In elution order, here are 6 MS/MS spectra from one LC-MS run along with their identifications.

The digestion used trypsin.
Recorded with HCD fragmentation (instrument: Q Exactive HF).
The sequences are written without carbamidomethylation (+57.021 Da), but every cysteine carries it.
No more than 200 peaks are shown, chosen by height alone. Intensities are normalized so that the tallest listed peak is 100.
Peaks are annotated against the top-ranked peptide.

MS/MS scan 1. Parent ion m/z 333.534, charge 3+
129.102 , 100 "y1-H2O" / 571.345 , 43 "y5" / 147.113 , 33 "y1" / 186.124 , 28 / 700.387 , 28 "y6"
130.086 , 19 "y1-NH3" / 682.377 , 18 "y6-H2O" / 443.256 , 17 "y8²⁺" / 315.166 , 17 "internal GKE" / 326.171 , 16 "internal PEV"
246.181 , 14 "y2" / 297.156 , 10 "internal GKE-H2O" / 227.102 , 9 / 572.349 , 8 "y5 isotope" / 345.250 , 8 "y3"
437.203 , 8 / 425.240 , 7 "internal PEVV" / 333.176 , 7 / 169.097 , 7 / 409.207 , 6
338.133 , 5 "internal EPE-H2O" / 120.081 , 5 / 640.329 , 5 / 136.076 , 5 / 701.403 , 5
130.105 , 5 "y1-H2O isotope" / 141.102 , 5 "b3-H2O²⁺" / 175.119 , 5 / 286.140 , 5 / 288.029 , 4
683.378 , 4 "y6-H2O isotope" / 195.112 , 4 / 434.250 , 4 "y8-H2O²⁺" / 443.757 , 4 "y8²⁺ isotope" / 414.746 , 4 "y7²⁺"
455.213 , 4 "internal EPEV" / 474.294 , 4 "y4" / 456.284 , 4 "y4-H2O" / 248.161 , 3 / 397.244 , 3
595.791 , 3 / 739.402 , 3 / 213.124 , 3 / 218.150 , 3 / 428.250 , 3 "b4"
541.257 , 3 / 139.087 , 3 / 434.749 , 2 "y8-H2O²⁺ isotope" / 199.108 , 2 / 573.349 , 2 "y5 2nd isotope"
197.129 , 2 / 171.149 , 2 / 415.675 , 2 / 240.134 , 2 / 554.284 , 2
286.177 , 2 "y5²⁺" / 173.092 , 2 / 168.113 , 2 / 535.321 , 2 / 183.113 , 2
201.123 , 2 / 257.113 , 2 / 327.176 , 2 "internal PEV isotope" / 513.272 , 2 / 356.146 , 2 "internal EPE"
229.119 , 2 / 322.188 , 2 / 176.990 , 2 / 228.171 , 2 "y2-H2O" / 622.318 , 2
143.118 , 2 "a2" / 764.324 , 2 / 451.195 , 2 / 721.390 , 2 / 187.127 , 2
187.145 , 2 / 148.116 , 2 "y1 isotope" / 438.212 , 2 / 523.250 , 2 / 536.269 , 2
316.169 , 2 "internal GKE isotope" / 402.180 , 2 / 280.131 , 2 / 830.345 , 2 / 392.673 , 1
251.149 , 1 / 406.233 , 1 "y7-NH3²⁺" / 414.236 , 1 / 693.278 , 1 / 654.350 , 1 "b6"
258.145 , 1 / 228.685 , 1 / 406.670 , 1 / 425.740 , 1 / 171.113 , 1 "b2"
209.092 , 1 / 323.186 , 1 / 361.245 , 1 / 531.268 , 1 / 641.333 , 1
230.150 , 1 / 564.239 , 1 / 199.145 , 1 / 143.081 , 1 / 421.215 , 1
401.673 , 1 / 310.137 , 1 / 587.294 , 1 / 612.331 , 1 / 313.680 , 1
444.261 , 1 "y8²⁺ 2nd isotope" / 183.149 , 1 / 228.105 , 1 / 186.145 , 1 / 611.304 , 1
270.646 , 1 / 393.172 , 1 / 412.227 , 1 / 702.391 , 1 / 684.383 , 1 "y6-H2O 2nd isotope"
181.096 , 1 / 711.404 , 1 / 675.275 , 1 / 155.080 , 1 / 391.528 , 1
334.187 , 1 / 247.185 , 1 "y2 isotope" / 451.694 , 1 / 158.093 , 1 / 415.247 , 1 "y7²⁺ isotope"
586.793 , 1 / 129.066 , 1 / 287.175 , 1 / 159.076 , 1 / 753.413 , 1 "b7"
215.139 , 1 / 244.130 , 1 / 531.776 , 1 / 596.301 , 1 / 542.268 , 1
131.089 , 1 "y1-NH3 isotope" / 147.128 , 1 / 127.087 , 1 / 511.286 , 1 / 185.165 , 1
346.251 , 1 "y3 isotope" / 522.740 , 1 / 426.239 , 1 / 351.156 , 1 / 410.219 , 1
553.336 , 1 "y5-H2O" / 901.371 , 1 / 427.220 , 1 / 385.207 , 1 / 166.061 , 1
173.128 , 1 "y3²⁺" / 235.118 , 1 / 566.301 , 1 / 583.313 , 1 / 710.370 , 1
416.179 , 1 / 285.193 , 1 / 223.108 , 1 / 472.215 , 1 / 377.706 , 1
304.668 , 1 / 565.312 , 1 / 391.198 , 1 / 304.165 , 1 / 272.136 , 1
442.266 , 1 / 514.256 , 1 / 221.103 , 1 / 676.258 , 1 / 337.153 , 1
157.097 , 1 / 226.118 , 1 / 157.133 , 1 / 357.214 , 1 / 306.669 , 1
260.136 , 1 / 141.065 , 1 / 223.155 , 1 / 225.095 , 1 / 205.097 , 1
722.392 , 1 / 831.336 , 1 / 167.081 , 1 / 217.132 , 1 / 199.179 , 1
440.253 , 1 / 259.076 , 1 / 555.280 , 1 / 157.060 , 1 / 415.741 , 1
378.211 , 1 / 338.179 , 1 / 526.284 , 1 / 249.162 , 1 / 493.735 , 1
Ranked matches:
- IGKEPEVVK (firm, 99%)
PTMs: none; Formula: C45H79N11O14; Matched intensity: 60%; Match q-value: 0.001; Residues whose order the peaks leave open: none

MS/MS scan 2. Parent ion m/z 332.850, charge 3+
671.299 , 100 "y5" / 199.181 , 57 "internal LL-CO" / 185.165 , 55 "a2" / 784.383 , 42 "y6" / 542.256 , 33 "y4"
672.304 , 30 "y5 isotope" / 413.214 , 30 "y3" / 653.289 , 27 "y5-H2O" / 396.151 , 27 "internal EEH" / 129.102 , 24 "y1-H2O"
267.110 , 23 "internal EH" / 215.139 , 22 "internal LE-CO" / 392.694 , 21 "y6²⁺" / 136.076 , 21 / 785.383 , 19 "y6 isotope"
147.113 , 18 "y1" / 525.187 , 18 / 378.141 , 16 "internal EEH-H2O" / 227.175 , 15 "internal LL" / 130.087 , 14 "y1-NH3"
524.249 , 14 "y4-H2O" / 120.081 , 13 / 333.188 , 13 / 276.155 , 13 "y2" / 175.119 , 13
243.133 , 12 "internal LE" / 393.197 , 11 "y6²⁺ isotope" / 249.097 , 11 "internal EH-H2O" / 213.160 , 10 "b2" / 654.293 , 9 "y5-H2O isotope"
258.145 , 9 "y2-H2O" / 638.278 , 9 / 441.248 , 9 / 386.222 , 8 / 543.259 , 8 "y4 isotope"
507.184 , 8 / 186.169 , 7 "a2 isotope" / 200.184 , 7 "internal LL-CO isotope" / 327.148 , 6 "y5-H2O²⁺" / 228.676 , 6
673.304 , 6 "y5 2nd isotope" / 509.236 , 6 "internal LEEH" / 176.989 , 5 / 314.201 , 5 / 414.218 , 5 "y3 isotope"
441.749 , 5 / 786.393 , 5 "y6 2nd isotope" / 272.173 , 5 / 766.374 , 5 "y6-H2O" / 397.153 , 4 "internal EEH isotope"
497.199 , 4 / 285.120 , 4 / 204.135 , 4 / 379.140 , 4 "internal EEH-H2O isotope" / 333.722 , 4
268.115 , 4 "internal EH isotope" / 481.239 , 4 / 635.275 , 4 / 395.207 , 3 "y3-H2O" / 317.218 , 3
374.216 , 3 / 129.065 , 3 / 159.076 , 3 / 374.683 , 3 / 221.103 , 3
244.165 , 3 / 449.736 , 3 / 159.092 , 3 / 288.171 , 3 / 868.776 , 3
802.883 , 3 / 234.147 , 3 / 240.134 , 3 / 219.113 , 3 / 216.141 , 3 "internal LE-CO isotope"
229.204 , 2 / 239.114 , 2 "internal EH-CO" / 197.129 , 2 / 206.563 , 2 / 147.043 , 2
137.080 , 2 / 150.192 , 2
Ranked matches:
- VLLEEHEK (firm, 99%)
PTMs: none; Formula: C44H73N11O15; Matched intensity: 77%; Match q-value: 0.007; Residues whose order the peaks leave open: V1-L2

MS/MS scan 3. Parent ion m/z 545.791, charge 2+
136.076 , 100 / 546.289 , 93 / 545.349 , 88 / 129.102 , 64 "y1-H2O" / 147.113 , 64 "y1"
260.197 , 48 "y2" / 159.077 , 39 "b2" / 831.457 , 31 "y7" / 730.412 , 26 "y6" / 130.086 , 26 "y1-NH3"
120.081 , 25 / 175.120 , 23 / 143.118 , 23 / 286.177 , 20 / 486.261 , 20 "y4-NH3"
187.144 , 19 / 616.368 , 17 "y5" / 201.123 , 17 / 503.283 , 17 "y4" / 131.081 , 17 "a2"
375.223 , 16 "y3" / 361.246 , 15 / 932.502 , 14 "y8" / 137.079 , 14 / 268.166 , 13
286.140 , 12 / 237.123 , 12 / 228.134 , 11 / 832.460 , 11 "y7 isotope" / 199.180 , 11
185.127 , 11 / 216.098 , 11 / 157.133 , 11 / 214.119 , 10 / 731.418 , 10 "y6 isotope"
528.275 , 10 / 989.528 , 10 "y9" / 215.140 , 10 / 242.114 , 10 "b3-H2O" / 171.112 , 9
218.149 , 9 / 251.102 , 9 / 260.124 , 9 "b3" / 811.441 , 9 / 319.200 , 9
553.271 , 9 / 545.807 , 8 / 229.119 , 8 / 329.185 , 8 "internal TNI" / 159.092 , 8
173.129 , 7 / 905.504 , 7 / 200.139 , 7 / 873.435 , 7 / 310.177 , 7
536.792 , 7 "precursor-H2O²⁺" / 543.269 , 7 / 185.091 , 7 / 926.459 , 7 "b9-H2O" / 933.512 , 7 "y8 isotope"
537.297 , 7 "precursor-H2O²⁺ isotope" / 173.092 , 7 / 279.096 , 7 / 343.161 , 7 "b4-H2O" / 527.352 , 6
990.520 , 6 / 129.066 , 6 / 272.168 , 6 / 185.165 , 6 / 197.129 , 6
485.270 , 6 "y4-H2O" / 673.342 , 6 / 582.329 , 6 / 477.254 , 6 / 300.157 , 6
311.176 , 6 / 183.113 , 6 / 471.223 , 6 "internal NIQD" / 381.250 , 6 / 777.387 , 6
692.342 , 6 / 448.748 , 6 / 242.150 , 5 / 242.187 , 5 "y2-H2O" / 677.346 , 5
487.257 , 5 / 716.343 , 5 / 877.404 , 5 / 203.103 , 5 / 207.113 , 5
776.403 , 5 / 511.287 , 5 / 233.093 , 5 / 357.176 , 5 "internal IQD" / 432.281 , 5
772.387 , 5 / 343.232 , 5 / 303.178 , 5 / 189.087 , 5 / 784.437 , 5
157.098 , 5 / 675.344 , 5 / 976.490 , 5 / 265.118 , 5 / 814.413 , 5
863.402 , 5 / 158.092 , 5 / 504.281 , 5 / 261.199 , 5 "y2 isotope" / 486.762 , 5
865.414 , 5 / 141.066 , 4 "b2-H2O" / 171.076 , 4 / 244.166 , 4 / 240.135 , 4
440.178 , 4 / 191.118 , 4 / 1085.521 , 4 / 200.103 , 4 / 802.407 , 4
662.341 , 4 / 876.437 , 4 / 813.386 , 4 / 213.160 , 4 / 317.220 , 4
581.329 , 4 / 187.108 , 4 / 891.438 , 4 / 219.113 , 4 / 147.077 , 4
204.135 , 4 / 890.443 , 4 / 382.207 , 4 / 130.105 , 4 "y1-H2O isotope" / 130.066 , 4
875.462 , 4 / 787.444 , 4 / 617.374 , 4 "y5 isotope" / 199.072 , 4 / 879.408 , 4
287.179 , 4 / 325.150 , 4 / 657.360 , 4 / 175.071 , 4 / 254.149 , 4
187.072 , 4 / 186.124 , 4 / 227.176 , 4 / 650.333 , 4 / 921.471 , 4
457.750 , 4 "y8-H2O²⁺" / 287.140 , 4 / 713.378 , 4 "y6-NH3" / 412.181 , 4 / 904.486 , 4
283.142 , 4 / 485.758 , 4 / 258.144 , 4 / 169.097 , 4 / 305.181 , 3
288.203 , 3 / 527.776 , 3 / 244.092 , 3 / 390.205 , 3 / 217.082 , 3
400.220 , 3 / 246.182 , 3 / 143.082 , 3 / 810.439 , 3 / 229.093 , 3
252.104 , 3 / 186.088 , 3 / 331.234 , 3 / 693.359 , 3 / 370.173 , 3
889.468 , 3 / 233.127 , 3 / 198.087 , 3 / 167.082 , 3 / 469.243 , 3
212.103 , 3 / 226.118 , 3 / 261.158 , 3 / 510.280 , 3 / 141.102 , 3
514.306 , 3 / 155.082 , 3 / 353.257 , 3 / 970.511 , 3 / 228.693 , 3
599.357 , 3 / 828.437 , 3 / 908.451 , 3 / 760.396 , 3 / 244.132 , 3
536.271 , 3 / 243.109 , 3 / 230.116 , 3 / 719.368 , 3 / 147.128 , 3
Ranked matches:
- TGTTNIQDLK (firm, 99%)
PTMs: none; Formula: C45H79N13O18; Matched intensity: 31%; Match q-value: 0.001; Residues whose order the peaks leave open: none

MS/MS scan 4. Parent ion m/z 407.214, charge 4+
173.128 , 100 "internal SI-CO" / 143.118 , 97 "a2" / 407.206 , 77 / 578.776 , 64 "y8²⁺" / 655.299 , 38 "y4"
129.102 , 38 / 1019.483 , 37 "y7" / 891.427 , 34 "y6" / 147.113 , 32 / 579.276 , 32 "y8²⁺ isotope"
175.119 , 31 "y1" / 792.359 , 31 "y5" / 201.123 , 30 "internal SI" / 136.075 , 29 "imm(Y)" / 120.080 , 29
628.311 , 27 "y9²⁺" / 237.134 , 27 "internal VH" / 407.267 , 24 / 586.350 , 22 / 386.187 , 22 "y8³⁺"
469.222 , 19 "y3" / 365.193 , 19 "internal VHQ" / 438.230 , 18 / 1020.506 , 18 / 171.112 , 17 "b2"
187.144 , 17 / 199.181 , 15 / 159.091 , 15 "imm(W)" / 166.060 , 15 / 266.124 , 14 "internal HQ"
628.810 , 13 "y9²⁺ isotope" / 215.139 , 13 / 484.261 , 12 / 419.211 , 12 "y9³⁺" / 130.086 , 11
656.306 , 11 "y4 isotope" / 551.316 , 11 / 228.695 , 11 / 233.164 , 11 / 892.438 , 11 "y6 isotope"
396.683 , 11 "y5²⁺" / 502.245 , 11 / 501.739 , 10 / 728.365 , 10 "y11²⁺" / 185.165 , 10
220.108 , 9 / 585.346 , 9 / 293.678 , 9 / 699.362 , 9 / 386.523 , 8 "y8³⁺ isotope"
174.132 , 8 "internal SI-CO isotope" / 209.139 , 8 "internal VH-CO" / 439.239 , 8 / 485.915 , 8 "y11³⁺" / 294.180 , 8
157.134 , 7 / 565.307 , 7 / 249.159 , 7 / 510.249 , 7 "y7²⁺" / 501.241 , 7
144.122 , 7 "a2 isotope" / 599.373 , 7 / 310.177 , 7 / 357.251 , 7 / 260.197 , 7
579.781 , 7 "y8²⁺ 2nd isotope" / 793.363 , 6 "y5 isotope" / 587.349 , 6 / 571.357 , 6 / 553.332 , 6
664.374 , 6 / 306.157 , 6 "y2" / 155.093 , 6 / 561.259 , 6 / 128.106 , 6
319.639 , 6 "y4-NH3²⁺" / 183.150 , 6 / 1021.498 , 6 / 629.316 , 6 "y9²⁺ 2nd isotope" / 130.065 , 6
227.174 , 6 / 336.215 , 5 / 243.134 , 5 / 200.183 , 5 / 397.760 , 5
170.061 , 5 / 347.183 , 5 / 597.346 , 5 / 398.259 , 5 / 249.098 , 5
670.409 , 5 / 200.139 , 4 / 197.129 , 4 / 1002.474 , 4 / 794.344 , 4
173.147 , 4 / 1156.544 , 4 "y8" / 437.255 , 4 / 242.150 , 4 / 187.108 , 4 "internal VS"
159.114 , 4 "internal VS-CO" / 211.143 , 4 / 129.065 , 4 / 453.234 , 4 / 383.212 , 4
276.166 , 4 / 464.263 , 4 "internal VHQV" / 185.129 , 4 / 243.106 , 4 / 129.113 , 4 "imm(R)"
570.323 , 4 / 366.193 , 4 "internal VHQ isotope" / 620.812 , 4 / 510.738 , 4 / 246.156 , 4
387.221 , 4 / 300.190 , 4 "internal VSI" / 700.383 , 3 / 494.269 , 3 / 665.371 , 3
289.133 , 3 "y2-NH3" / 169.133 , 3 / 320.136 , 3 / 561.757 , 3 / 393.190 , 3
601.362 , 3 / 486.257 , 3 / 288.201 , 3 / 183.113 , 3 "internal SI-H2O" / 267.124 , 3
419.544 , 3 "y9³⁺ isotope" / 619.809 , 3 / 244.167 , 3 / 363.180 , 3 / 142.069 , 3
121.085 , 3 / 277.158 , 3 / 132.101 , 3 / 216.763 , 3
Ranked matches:
- AVSIVHQVHWYMR (firm, 99%)
PTMs: none; Formula: C75H112N22O17S; Matched intensity: 53%; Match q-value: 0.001; Residues whose order the peaks leave open: A1-V2, S3-I4

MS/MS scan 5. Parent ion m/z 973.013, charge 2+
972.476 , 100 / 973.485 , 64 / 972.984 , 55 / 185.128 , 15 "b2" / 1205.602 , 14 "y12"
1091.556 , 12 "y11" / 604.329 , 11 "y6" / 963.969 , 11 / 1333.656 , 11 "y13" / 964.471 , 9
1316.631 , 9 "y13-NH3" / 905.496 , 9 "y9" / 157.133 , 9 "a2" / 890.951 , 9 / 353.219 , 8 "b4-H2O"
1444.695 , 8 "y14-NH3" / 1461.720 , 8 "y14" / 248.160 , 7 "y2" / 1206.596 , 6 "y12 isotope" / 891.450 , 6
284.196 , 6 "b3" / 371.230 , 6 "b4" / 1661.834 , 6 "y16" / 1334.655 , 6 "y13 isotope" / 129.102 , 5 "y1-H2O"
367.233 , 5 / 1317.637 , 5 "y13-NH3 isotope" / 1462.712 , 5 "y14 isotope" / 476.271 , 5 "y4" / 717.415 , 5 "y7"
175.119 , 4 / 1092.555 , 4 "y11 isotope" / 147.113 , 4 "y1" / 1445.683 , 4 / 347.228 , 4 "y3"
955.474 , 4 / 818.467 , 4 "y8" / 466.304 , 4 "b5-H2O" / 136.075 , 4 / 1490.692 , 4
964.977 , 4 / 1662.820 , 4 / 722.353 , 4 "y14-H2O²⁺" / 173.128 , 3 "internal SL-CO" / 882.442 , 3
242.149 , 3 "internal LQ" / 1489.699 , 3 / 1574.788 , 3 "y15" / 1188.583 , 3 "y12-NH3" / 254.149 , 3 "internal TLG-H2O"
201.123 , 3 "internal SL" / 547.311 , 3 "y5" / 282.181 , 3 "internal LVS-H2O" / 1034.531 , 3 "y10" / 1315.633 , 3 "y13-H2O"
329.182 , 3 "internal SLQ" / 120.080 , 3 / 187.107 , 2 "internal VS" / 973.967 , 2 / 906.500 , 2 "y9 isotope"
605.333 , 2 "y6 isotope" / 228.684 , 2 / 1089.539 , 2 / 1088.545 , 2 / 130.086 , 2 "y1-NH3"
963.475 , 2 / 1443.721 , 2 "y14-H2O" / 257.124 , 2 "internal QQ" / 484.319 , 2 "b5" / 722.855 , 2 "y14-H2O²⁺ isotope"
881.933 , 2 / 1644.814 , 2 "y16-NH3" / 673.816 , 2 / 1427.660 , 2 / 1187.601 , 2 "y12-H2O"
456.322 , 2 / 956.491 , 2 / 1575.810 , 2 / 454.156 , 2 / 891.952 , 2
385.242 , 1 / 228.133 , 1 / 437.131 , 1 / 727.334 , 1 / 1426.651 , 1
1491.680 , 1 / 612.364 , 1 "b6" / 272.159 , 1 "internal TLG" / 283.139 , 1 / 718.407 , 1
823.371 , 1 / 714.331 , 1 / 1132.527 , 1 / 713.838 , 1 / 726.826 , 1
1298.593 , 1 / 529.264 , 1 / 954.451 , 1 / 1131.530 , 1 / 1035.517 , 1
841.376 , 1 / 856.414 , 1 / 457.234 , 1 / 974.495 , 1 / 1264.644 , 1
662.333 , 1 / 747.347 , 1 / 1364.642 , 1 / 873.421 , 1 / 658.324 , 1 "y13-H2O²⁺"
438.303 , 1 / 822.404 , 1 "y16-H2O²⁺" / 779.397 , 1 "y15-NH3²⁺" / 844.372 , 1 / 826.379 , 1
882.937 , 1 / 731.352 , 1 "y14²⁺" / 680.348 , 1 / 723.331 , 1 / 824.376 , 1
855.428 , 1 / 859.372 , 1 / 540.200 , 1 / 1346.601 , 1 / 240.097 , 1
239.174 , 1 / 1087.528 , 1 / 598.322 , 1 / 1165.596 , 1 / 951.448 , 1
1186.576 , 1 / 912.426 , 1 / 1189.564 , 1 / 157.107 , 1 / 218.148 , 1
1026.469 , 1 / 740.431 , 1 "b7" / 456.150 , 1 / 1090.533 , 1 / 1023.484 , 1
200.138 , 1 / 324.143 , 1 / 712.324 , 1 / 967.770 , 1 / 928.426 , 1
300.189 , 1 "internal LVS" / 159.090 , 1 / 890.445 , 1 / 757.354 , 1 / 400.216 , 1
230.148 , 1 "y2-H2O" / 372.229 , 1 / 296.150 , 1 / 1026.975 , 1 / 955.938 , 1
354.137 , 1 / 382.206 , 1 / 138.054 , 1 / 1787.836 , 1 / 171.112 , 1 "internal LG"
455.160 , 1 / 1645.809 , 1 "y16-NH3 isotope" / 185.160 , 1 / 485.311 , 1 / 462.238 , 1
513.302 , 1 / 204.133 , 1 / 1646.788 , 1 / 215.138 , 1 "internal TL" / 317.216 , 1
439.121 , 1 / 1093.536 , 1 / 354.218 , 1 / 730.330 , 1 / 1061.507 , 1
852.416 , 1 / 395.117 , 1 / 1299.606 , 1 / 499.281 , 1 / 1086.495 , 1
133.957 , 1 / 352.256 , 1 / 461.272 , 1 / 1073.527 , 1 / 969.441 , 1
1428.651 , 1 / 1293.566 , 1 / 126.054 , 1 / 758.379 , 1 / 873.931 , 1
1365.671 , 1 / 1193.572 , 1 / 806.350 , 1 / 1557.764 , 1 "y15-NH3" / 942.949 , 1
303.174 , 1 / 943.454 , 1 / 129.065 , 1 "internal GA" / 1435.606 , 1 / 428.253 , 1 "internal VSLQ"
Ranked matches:
- ALVSLQQNGESTLGAEVTK (firm, 99%)
PTMs: none; Formula: C82H141N23O31; Matched intensity: 38%; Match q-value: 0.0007; Residues whose order the peaks leave open: A1-L2

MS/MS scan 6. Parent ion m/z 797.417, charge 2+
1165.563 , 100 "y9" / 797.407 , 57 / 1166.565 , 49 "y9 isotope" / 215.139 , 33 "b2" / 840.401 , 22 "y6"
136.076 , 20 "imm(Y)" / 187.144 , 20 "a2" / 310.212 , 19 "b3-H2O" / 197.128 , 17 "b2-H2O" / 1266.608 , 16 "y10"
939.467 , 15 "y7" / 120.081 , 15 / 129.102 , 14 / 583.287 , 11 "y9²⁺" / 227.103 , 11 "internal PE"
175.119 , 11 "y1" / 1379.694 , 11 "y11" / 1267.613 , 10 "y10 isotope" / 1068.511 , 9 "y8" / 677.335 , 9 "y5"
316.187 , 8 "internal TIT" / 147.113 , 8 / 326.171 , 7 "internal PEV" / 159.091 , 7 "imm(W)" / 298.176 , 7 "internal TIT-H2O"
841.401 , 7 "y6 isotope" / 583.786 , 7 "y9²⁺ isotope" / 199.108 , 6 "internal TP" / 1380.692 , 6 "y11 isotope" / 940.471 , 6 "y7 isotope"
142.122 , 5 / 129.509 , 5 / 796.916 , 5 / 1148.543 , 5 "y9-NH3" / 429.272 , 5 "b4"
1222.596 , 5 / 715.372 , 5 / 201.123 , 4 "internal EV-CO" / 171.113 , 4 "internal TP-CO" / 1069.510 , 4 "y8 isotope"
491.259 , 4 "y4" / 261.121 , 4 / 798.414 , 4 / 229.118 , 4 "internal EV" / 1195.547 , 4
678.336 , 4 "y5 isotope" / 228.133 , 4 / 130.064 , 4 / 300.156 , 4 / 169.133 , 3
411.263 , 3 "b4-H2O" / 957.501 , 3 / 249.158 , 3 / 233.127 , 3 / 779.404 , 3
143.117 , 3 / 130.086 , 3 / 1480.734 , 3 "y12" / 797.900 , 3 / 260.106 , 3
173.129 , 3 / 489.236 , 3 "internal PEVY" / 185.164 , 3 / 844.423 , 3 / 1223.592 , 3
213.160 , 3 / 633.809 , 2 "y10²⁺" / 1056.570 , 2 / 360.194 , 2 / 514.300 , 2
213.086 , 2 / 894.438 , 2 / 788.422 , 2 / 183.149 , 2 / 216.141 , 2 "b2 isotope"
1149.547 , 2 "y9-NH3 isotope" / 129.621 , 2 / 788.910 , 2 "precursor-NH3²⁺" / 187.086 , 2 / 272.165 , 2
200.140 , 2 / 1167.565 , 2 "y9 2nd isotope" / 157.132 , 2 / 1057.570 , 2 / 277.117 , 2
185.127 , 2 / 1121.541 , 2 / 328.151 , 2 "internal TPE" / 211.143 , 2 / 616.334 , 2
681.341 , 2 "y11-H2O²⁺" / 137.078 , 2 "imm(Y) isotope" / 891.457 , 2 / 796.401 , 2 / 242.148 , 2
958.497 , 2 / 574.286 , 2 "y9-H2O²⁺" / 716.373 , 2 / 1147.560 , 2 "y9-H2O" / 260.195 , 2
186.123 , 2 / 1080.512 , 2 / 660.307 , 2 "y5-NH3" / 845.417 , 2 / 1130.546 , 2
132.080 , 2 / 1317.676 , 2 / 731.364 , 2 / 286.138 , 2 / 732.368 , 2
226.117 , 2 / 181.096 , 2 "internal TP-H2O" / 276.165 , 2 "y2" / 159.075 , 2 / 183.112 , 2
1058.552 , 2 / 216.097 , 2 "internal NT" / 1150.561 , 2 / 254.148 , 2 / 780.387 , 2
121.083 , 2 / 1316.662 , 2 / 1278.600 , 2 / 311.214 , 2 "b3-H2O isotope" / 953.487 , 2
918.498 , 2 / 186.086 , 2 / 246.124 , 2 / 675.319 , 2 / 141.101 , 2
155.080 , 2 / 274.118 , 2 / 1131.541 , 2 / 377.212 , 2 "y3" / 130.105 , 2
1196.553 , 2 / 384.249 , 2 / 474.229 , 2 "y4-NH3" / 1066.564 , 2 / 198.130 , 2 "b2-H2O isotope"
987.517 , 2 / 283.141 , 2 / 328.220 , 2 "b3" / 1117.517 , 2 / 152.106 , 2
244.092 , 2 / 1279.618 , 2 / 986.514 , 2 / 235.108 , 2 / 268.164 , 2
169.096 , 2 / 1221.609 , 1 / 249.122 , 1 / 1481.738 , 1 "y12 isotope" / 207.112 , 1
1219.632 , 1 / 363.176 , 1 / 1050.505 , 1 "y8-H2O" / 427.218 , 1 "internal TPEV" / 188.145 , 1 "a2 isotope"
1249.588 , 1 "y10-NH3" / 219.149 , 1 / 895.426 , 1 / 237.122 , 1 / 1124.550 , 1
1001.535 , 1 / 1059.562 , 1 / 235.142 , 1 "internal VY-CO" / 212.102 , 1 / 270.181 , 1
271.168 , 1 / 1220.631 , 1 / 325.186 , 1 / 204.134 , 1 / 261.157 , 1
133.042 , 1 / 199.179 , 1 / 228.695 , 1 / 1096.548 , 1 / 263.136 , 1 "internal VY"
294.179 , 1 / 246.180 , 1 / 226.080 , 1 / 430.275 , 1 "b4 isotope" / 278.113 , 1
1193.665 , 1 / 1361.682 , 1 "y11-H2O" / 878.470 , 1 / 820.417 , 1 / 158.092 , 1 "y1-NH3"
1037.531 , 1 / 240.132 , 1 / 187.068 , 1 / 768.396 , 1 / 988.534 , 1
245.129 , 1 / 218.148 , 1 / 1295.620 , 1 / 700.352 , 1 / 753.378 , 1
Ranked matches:
- LTITPEVYWNTTR (firm, 99%)
PTMs: none; Formula: C73H112N18O22; Matched intensity: 60%; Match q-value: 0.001; Residues whose order the peaks leave open: none